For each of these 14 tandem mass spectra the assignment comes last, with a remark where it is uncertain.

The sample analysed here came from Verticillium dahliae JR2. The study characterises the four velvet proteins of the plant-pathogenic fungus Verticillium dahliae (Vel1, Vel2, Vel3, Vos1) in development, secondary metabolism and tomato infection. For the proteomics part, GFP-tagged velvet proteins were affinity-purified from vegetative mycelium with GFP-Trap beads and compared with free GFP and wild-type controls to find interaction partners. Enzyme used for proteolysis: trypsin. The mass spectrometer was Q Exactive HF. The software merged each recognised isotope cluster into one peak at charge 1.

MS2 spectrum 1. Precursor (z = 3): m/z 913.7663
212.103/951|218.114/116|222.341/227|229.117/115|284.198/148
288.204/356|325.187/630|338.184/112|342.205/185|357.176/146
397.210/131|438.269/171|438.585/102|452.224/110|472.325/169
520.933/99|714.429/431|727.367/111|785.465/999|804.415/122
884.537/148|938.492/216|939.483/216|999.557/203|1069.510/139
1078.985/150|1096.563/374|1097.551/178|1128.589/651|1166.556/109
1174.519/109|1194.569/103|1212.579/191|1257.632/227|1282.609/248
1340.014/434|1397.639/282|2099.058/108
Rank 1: IGLADAGDTM(+15.99)GDSNFEEDVANQAILR with an M+1 precursor
Chance of being right: 85%
Mods: oxidation on M10
Intensity explained: 37%
Backbone bonds with an ion: 9 of 25
Ion assignments: 785.465 (y7+), 1128.589 (y10+), 714.429 (y6+), 288.204 (y2+), 1257.632 (y11+), 999.557 (y9+), 472.325 (y4+), 284.198 (b3+), 884.537 (y8+), 357.176 (int GLAD)

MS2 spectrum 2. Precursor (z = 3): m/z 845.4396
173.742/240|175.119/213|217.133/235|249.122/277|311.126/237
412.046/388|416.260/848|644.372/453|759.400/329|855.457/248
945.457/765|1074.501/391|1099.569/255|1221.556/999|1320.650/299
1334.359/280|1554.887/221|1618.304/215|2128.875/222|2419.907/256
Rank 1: LSLELGGNAPFIVFEDADLDVAAR with an M+2 precursor
Chance of being right: 90%
Mods: none
Intensity explained: 65%
Backbone bonds with an ion: 10 of 23
Ion assignments: 1221.556 (y11+), 416.260 (y4+), 945.457 (y9+), 644.372 (y6+), 1074.501 (y10+), 759.400 (y7+), 1320.650 (y12+), 1099.569 (b11+), 855.457 (b9+), 175.119 (y1+)

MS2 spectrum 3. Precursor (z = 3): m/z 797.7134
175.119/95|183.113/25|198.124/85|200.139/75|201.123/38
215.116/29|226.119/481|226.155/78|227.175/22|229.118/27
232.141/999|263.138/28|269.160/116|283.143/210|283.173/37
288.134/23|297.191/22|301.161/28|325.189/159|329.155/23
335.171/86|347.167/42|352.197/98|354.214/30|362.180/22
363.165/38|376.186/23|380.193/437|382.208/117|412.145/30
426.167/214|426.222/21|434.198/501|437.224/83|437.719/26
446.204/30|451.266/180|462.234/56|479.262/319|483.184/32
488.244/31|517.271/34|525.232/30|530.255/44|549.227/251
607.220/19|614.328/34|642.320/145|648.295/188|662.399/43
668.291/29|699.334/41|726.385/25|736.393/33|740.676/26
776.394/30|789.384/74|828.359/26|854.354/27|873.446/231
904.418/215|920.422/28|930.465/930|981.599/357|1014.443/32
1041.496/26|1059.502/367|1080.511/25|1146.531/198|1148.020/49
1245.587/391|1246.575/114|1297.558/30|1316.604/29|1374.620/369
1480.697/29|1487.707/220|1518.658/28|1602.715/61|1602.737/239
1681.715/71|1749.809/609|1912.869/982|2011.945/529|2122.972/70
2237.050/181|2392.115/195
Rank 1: PGPQVYFDIEWEGPKVDSN(+0.98)GR
Chance of being right: 99%
Mods: deamidation on N19
Intensity explained: 83%
Backbone bonds with an ion: 18 of 20
Ion assignments: 232.141 (y2+), 1912.869 (y16+), 930.465 (y9+), 1749.809 (y15+), 2011.945 (y17+), 434.198 (y4+), 226.119 (int PQ), 380.193 (b4+), 1245.587 (y11+), 1374.620 (y12+), 1059.502 (y10+), 479.262 (b5+), 549.227 (y5+), 1602.737 (y14+), 873.446 (y8+), 1487.707 (y13+), 904.418 (b8+), 426.167 (int YFD), 1146.531 (b10+), 648.295 (y6+), 2237.050 (y19+), 451.266 (a5+), 325.189 (int PQV), 642.320 (b6+), 382.208 (int GPQV), 352.197 (a4+), 175.119 (y1+), 198.124 (int PQ-CO), 437.224 (y8++), 226.155 (int PK), 789.384 (b7+), 2122.972 (y18-NH3+), 462.234 (b5-NH3+), 530.255 (y10++), 347.167 (y3+), 363.165 (b4-NH3+), 201.123 (int DI-CO), 614.328 (a6+), 776.394 (y7+), 525.232 (int VYFD), 215.116 (y2-NH3+), 263.138 (int VY), 229.118 (int DI), 1041.496 (y10-H2O+), 1080.511 (b19++), 376.186 (int FDI), 329.155 (y3-H2O+), 362.180 (b4-H2O+)

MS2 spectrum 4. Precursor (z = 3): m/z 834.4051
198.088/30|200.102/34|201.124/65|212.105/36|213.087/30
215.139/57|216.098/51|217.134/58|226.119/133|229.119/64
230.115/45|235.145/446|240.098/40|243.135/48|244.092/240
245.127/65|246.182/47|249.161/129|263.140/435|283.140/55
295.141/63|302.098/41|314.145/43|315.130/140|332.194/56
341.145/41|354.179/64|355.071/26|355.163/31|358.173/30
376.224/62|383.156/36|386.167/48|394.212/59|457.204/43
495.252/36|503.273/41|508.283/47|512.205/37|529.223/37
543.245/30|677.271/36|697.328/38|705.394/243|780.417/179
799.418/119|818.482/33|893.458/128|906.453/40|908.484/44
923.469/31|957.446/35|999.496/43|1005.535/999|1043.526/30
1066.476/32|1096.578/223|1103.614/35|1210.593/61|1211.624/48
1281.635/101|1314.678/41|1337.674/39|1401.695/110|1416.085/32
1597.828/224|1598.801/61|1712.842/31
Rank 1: LDGEDFFNQAQTQPQGASFSLAK with an M+2 precursor
Chance of being right: 55%
Ion assignments: 1005.535 (y10+), 705.394 (y7-H2O+), 780.417 (y8+), 201.124 (a2+), 229.119 (b2+), 354.179 (int QPQ), 283.140 (int PQG), 216.098 (int GAS), 908.484 (y9+), 314.145 (int NQA), 503.273 (y10++), 302.098 (int DGE), 512.205 (b5-H2O+), 677.271 (b6+), 198.088 (int GAS-H2O), 358.173 (int QTQ)

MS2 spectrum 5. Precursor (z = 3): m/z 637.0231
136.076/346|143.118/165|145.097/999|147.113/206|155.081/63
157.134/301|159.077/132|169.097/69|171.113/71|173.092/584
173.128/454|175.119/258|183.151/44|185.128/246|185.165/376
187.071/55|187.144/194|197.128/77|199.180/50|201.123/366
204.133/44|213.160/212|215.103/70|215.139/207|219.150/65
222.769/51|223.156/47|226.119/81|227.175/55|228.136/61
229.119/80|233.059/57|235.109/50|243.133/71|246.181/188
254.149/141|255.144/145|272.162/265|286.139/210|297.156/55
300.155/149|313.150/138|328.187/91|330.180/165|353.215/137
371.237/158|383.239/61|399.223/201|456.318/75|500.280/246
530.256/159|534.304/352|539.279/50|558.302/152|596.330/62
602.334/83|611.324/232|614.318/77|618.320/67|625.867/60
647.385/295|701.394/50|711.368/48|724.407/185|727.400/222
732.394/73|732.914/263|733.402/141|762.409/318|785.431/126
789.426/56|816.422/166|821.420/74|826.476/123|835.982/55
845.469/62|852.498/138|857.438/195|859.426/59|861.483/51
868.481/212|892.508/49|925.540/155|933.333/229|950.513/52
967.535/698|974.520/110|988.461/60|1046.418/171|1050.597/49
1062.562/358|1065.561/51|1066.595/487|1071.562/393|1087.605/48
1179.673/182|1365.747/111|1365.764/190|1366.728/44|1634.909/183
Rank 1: TATGIVDALVDKINNHVK with an M+1 precursor
Chance of being right: 99%
Mods: none
Intensity explained: 37%
Backbone bonds with an ion: 14 of 17
Ion assignments: 145.097 (a2+), 967.535 (y8+), 173.092 (b2+), 1066.595 (y9+), 272.162 (int TGI), 732.914 (y13++), 611.324 (y5+), 868.481 (y16++), 286.139 (int VDA), 147.113 (y1+), 399.223 (int IVDA), 246.181 (y2+), 724.407 (y6+), 1634.909 (y15+), 1179.673 (y10+), 300.155 (int DAL), 254.149 (int TGI-H2O), 852.498 (y7+), 313.150 (b4-H2O+), 1365.747 (y12+), 328.187 (int IVD), 155.081 (b2-H2O+), 383.239 (y3+), 625.867 (y11++), 950.513 (y8-NH3+), 711.368 (b8-H2O+)

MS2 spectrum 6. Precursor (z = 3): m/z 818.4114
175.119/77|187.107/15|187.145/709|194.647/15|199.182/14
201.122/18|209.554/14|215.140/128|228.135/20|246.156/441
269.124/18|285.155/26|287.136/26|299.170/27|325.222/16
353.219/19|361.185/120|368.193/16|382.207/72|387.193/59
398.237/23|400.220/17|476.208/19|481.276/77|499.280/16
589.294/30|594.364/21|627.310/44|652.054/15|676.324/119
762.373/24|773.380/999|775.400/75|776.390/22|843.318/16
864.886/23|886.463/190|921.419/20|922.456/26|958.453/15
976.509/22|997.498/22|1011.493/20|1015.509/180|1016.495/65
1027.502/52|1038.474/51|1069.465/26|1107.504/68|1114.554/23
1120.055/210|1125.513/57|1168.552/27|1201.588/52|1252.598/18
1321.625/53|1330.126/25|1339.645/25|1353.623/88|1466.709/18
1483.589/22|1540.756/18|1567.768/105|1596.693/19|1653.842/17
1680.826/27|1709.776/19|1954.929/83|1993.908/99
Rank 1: TIGGAVLLGGDFESVELPSLDDAR + a sodium ion in place of a proton (+21.982 Da) (site open)
Chance of being right: 90%
Ion assignments: 773.380 (y7+), 187.145 (a2+), 246.156 (y2+), 1120.055 (y22++), 886.463 (y8+), 1015.509 (y9+), 215.140 (b2+), 361.185 (y3+), 676.324 (y6+), 1567.768 (b16+), 1954.929 (y18+), 481.276 (b6-H2O+), 175.119 (y1+), 382.207 (b5-H2O+), 387.193 (y7++), 1321.625 (b14-H2O+), 1027.502 (y19++), 1201.588 (y11+), 589.294 (y5+), 1680.826 (b17+), 299.170 (int IGGA), 285.155 (int GGAV), 1339.645 (b14+), 1114.554 (y10+), 864.886 (y16++), 976.509 (b11+), 997.498 (y9-H2O+), 594.364 (b7-H2O+), 228.135 (int IGG), 921.419 (y17++), 1596.693 (y14-H2O+), 476.208 (y4+), 201.122 (int SL), 1252.598 (b13+), 400.220 (b5+), 499.280 (b6+), 187.107 (int SV)

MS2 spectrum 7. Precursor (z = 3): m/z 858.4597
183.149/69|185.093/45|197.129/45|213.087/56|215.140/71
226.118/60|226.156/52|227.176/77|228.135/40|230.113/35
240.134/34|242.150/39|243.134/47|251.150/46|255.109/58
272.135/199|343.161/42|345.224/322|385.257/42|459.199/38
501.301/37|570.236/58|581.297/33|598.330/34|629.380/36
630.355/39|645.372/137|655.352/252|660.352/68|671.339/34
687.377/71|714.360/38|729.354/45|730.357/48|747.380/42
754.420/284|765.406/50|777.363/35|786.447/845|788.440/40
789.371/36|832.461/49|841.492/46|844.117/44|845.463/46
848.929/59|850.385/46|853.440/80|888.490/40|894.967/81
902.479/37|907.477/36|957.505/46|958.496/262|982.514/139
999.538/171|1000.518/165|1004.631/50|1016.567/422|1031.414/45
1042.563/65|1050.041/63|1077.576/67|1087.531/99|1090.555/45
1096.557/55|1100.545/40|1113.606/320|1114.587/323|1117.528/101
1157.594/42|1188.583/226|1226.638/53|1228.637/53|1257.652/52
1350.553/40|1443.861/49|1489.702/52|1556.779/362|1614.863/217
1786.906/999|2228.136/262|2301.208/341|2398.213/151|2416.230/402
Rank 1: RDFAAVSLRPGTLTEGDVGGVELGR with an M+1 precursor
Chance of being right: 99%
Mods: none
Intensity explained: 68%
Backbone bonds with an ion: 17 of 24
Ion assignments: 1786.906 (b17+), 786.447 (y8+), 1016.567 (b9+), 2416.230 (y24+), 1556.779 (y16+), 2301.208 (y23+), 1114.587 (b22++), 345.224 (y3+), 1113.606 (b10+), 958.496 (y10+), 2228.136 (b22+), 1188.583 (y12+), 1614.863 (b15+), 272.135 (b2+), 999.538 (b9-NH3+), 1000.518 (b20++), 2398.213 (b24+), 1087.531 (y11+), 215.140 (int TL), 687.377 (y7+), 660.352 (b6+), 1077.576 (y22++), 1050.041 (b21++), 255.109 (b2-NH3+), 730.357 (b7-NH3+), 243.134 (int EL), 729.354 (b7-H2O+), 197.129 (int TL-H2O), 343.161 (int GGVE), 747.380 (b7+), 242.150 (int AAV), 630.355 (y6+)

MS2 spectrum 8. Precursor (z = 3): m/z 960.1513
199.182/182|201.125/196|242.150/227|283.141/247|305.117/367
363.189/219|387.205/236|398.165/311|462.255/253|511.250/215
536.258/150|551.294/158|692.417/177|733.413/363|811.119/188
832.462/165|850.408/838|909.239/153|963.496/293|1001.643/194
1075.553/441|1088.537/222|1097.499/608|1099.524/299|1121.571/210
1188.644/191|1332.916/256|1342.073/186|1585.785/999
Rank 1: ILC(+57.02)ATGYALISEPGQDINEVASIVSEK with an M+1 precursor
Chance of being right: 85%
Could also be: ILC(+57.02)ATGYALISEPGQ(+0.98)DINEVASIVSEK, 5%
Mods: carbamidomethylation on C3
Intensity explained: 60%
Backbone bonds with an ion: 10 of 26
Ion assignments (best match): 1585.785 (y15+), 850.408 (b8+), 1075.553 (y10+), 733.413 (y7+), 398.165 (int PGQD), 963.496 (b9+), 462.255 (y4+), 283.141 (int PGQ), 387.205 (b3+), 363.189 (y3+), 511.250 (int PGQDI), 201.125 (int IS), 1188.644 (y11+), 199.182 (a2+), 832.462 (y8+)

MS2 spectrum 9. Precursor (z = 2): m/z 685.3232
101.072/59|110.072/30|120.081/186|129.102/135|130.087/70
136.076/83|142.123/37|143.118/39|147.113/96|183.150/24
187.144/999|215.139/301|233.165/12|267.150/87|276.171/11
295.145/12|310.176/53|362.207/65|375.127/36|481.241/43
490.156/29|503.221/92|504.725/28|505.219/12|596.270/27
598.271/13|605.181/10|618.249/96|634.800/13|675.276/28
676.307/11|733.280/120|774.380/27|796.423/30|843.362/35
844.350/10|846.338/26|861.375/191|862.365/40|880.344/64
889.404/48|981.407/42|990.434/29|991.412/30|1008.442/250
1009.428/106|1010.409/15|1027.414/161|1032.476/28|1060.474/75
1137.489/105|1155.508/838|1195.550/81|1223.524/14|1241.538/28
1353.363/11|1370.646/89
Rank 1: TIFFKDDGNYK and a sodium ion in place of a proton (+21.982 Da), position not fixed by the fragments
Chance of being right: 90%
Ion assignments: 187.144 (a2+), 1155.508 (y9+), 215.139 (b2+), 1008.442 (y8+), 861.375 (y7+), 120.081 (immonium F), 129.102 (y1-H2O+), 733.280 (y6+), 1137.489 (y9-H2O+), 147.113 (y1+), 267.150 (int FF-CO), 136.076 (immonium Y), 1060.474 (b9+), 130.087 (y1-NH3+), 362.207 (b3+), 310.176 (y2+), 889.404 (b7+), 481.241 (y4+), 843.362 (y7-H2O+), 991.412 (y8-NH3+), 990.434 (y8-H2O+), 504.725 (y8++), 1032.476 (a9+), 596.270 (y5+), 774.380 (b6+), 1223.524 (b10+), 634.800 (y10++), 295.145 (int FF), 276.171 (int FK), 844.350 (y7-NH3+)

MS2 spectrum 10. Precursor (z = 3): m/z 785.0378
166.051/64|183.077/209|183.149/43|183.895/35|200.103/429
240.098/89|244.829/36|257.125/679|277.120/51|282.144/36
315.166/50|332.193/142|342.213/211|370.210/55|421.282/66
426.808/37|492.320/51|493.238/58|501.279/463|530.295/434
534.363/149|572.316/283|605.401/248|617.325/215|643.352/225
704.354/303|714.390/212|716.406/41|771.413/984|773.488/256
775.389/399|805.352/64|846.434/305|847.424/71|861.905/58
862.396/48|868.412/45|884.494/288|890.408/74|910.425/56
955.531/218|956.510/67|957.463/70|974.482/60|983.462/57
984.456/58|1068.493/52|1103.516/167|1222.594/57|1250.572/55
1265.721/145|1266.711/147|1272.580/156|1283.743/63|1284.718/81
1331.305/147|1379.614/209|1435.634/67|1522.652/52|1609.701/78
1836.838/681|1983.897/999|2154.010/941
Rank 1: none found

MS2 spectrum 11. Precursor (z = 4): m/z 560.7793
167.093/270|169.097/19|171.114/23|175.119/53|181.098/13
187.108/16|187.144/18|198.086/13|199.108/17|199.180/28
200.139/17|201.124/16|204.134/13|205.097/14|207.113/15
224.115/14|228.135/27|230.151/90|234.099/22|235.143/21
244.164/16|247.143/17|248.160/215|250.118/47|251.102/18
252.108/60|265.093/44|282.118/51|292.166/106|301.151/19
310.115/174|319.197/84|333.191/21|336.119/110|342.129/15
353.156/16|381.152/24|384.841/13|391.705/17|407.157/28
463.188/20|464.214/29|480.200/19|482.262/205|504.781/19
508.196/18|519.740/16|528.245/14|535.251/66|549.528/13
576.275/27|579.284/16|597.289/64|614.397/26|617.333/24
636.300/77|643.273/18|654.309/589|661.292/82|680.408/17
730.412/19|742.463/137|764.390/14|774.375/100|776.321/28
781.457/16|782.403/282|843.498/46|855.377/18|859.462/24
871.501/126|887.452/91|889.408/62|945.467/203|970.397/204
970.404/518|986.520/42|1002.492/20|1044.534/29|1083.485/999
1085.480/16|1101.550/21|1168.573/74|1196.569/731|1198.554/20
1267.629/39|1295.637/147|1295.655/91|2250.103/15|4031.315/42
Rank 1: (+57.02)-HDYRPEDLIVYKGDYATK
Chance of being right: 60%
Could also be: H(+57.02)DYRPEDLIVYKGDYATK, 10%
Ion assignments (best match): 1083.485 (b8+), 1196.569 (b9+), 654.309 (y6+), 970.404 (b7+), 782.403 (y7+), 167.093 (a1+), 248.160 (y2+), 482.262 (y4+), 945.467 (y8+), 310.115 (b2+), 1295.637 (b10+), 336.119 (int GDY), 292.166 (int YK), 230.151 (y2-H2O+), 319.197 (y3+), 636.300 (y6-H2O+), 1168.573 (a9+), 597.289 (y5+), 282.118 (a2+), 464.214 (int YKGD), 1044.534 (y9+), 407.157 (int GDYA), 301.151 (int KGD), 855.377 (b6+), 391.705 (y7++), 342.129 (int PED), 764.390 (y7-H2O+)

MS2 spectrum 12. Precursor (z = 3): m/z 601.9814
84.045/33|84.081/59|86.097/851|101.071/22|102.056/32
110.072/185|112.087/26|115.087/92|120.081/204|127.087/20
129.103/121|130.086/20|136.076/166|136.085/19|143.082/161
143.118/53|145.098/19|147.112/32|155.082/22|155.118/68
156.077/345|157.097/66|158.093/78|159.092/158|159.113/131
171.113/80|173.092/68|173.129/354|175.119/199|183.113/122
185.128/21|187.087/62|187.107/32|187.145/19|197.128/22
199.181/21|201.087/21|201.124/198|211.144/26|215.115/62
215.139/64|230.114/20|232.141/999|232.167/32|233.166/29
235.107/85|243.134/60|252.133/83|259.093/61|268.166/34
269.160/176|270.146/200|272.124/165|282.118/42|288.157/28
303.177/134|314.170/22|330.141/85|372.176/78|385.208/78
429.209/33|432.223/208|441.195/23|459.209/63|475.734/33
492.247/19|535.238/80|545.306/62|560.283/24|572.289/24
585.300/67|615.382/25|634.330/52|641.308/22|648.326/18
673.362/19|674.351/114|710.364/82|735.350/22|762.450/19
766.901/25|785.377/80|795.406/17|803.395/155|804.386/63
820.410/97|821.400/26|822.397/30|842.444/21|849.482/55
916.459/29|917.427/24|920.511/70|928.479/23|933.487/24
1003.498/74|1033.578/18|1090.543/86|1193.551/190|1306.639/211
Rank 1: AAELILGADSPALQEQR, carrying a sodium ion in place of a proton (+21.982 Da) at an undetermined site
Chance of being right: 90%
Ion assignments: 86.097 (immonium L/I), 1306.639 (y12+), 432.223 (y3+), 175.119 (y1+), 1193.551 (y11+), 272.124 (b3+), 143.082 (b2+), 303.177 (y2+), 115.087 (a2+), 710.364 (y13++), 385.208 (b4+), 158.093 (y1-NH3+), 84.045 (immonium E-H2O), 102.056 (immonium E), 112.087 (immonium R-NH3), 766.901 (y14++), 560.283 (y4+), 928.479 (y8+), 314.170 (int AEL), 101.071 (immonium Q), 673.362 (y5+)

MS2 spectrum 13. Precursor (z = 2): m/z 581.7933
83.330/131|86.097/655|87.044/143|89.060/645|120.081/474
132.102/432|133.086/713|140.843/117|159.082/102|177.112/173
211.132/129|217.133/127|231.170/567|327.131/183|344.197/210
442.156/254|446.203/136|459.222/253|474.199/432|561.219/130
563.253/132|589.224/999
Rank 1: DPDNFPFVVL
Chance of being right: 85%
Mods: none
Intensity explained: 59%
Backbone bonds with an ion: 4 of 9
Ion assignments: 589.224 (b5+), 86.097 (immonium L/I), 231.170 (y2+), 120.081 (immonium F), 474.199 (int PDNF), 132.102 (y1+), 442.156 (b4+), 344.197 (int PFV), 327.131 (int PDN)

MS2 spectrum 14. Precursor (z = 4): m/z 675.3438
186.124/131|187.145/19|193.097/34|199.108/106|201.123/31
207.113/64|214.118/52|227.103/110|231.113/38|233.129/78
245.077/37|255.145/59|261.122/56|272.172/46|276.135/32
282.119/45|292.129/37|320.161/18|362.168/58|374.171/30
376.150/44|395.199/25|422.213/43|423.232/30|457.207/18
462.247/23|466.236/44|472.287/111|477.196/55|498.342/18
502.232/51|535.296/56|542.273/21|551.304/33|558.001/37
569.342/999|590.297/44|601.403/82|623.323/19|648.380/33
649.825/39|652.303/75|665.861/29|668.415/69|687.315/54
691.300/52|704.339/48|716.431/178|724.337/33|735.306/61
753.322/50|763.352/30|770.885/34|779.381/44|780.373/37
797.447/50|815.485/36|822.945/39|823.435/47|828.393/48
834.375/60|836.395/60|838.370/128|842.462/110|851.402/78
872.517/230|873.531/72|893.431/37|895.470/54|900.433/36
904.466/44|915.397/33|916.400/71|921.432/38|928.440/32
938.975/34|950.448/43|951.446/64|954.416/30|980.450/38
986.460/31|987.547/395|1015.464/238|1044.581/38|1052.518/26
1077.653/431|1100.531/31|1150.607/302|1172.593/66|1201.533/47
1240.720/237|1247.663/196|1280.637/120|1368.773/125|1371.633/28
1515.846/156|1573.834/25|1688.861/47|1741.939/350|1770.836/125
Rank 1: NVAHLLGHPEETIEDDEEVPSLPR with an M+2 precursor
Chance of being right: 90%
Mods: none
Intensity explained: 27%
Backbone bonds with an ion: 14 of 23
Ion assignments: 569.342 (y5+), 186.124 (a2+), 1770.836 (b16+), 1280.637 (b12-H2O+), 472.287 (y4+), 842.462 (b8+), 668.415 (y6+), 255.145 (y2-NH3+), 535.296 (b5+), 214.118 (b2+), 797.447 (y7+), 828.393 (b15++), 272.172 (y2+), 590.297 (b11-H2O++), 422.213 (b4+), 950.448 (b17++), 649.825 (b12++), 770.885 (b14++), 648.380 (b6+)